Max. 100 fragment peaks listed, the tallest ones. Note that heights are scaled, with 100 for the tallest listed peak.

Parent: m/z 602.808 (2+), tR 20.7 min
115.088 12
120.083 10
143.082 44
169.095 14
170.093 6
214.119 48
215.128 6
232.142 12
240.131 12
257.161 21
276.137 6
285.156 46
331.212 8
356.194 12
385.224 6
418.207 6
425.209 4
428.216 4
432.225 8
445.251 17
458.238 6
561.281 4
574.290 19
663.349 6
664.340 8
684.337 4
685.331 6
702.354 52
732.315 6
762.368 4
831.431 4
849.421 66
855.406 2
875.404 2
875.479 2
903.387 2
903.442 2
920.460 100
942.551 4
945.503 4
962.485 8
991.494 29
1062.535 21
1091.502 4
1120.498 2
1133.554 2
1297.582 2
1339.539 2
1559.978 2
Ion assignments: y2 (232.14), y3 (331.21), y4 (445.25), y5 (574.29), y6 (702.35), y7 (849.42), y7++ (425.21), y8 (920.46), y9 (991.49), y10 (1062.54), y11 (1133.55), b2 (143.08), b3 (214.12), b4 (285.16), b5 (356.19), y6-H2O (684.34), y6-NH3 (685.33), y8-NH3 (903.44), a2 (115.09), a4 (257.16), int(FQ) (276.14), int(AAFQ) (418.21), imm(F) (120.08)
Possible identities:
  AAAAAFQENVGR	0.99
Mods: none
Share of listed intensity explained: 81%
Cleavages seen: 10 of 11
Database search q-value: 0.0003
Protein: Tubulin-folding cofactor D (LOC101490591, A0A1S2XZZ7)
Neutral mass: 1203.601 Da
Order taken from the database: G11-R12

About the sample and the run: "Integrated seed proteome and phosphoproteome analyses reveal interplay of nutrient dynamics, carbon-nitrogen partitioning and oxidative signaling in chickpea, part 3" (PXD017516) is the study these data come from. Source species: Cicer arietinum. Phosphoproteome study of chickpea seeds across three sequential developmental phases (nutrient synthesis, accumulation and utilization), spanning the photoheterotrophic developing seed to mature and germinating seeds. TiO2-enriched phosphopeptides from each phase were analysed in triplicate. Digestion of the proteins employed trypsin. Measurements were performed with TripleTOF 6600 as the instrument.